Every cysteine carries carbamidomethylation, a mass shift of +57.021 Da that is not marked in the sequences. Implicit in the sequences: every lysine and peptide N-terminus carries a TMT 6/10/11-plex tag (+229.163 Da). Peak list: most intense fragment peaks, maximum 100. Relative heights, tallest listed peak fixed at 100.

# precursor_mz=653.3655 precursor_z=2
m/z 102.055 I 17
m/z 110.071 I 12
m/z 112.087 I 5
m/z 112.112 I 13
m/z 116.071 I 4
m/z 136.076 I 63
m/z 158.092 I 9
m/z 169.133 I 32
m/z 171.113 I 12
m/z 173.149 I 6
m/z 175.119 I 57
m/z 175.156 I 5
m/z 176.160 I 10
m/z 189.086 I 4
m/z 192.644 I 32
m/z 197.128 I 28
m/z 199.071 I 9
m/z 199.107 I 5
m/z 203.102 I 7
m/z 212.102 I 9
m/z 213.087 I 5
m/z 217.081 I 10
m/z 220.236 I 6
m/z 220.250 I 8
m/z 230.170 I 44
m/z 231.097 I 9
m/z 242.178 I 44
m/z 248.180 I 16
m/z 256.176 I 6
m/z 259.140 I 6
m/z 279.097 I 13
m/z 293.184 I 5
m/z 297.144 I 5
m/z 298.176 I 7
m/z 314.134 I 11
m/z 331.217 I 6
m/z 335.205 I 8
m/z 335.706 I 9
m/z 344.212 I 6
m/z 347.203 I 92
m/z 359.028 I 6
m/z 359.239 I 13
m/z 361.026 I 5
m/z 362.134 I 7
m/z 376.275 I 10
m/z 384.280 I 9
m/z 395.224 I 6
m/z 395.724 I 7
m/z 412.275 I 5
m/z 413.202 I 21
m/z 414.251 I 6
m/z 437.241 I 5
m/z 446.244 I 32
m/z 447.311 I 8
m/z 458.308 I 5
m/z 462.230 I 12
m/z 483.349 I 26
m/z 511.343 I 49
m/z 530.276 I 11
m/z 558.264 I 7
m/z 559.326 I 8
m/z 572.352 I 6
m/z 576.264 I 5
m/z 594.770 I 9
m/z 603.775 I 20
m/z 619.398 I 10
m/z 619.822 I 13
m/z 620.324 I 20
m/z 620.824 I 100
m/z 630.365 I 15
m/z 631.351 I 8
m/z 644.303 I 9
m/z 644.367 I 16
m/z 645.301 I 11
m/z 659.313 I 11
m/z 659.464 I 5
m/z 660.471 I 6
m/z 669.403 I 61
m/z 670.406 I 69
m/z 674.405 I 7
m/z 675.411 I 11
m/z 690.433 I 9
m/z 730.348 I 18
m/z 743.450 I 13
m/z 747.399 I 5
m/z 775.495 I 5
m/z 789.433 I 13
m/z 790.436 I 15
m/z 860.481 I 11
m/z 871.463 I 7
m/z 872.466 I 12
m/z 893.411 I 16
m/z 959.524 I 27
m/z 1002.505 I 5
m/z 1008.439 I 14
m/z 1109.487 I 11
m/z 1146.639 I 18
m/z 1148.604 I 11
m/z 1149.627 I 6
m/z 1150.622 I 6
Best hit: TDIAITN(deam)ATR
Probability: 0.99
Could also be: none in contention
Bonds covered: 8 of 9
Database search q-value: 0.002
Marked peaks:
y3	347.203
y1	175.119
whole tag	230.170
b2	446.244
b7	959.524
b4	630.365
b5	743.450
y4	462.230
y8	860.481
y1-NH3	158.092
b3	559.326
b1	331.217
y2-NH3	259.140
imm(R-NH3)	112.087
y7	747.399

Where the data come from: Material from Oceanidesulfovibrio marinus was analysed. Sample details: run type: fraction series; strain: CS1; material: cells. For digestion, trypsin was used. Mass spectrometer: Q Exactive Plus. Fragmentation method: HCD.